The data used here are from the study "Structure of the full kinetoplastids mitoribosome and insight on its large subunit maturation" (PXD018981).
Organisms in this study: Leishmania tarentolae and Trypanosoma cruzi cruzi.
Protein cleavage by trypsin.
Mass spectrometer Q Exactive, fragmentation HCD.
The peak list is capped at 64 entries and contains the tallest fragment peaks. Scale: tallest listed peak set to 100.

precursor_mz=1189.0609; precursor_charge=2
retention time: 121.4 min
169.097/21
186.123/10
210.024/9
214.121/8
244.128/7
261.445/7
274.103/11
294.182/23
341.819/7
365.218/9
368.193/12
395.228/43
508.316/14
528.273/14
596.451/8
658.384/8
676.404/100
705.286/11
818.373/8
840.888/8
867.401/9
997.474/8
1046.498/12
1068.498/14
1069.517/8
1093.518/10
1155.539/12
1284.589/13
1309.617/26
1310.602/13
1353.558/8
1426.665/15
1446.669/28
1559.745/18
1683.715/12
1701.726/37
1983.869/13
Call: ASDLGTC(cam)ILHSEAAC(cam)DPALTFK
Estimated probability: 0.99
Calculated monoisotopic mass: 2376.1090 Da; Mass error: -0.7 ppm; Share of listed intensity explained: 67%; Bond coverage: 12 of 21; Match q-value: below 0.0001; Neutral mass: 2376.107 Da; Residues the ladder does not order: A1-D3, L4-C7, C15-D16, P17-A18, F21-K22
Interpreted peaks: [(676.404, "y6"), (395.228, "y3"), (1701.726, "b16"), (1446.669, "y13"), (1309.617, "y12"), (294.182, "y2"), (169.097, "int PA"), (1559.745, "y14"), (1426.665, "b14"), (508.316, "y4"), (1284.589, "b12"), (1155.539, "b11"), (1683.715, "b16-H2O"), (274.103, "b3"), (705.286, "b7"), (818.373, "b8"), (658.384, "y6-H2O")]